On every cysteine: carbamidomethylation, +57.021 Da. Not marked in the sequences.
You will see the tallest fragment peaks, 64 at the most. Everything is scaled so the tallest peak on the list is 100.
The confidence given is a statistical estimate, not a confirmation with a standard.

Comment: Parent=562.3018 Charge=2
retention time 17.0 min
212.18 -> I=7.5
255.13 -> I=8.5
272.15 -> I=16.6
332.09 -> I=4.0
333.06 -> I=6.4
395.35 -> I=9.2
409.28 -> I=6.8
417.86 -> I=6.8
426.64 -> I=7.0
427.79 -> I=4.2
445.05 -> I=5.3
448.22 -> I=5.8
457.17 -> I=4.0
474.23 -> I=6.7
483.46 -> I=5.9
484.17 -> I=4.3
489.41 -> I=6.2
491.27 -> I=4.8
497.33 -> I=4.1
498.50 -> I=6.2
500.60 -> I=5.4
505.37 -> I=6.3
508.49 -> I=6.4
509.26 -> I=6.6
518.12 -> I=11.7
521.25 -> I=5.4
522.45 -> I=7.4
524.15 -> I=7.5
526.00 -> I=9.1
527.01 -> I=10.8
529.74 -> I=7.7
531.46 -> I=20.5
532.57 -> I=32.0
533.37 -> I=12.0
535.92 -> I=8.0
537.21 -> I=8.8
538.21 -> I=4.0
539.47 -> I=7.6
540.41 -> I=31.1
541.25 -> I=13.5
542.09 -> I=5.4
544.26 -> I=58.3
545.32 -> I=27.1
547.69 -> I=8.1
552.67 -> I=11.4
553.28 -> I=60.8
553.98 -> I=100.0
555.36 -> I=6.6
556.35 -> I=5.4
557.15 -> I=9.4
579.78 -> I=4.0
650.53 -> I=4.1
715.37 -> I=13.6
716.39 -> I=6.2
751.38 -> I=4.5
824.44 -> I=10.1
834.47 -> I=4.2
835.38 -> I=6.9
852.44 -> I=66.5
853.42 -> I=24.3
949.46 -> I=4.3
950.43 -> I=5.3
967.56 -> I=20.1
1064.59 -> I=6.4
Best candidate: RDTTLQHPR
How sure: 99%
Lower-ranked matches: none found
Modifications: none | Chemical formula: C46H78N18O15 | Monoisotopic mass: 1122.5894 Da | Share of listed intensity explained: 32% | Cleavages seen: 6 of 8 | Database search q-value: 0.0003 | Protein's organism: Escherichia coli | Observed mass: 1122.589 Da
Fragment ions: 255.13 is b2-NH3 or y2-NH3, 272.15 is b2 or y2, 409.28 is y3, 457.17 is b4-NH3, 474.23 is b4, 537.21 is y4, 538.21 is y4 iso1, 553.28 is p-H2O²⁺, 715.37 is b6, 716.39 is b6 iso1, 751.38 is y6, 824.44 is a7, 852.44 is y7, 853.42 is y7 iso1, 950.43 is y8-NH3, 967.56 is y8

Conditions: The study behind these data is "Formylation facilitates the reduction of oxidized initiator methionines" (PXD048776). Organism of origin: Escherichia coli. Experimental condition: method: C18 nanoLC, Orbitrap Fusion Lumos, positive mode, DDA CID. Digestion was done with trypsin. Fragmentation | CID. The fragment scans are low resolution (about ±0.5 m/z).